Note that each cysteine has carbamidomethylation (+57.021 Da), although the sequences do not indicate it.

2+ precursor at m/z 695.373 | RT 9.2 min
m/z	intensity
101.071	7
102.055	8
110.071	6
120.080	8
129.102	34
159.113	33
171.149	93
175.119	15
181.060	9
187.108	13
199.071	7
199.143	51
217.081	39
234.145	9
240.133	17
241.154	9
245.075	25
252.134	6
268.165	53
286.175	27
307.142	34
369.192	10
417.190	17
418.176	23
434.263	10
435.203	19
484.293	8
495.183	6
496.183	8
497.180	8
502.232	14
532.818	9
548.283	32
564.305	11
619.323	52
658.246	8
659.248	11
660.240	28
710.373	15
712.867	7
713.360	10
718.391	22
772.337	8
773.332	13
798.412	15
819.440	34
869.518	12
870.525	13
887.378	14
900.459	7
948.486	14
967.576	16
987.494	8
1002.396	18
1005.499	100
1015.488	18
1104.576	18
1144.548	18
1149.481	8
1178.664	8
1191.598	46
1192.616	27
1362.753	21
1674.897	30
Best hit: VVSVGETVALQCK (confidence 99%)
PTMs: only the fixed ones
Theoretical neutral mass: 1388.7334 Da
What each peak is:
* 101.071 = immonium Q
* 102.055 = immonium E
* 129.102 = y_1-H2O
* 159.113 = VS-CO internal
* 171.149 = a_2
* 187.108 = VS internal
* 199.143 = b_2
* 268.165 = b_3-H2O
* 286.175 = b_3
* 307.142 = y_2
* 417.190 = y_3-H2O
* 418.176 = y_3-NH3
* 435.203 = y_3
* 548.283 = y_4
* 619.323 = y_5
* 718.391 = y_6
* 819.440 = y_7
* 948.486 = y_8
* 987.494 = y_9-H2O
* 1005.499 = y_9
* 1104.576 = y_10
* 1191.598 = y_11

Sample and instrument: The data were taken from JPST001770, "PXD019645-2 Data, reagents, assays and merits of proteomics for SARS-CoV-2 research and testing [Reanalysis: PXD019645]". Peptides were produced with trypsin as the protease. The instrument was Orbitrap Fusion Lumos.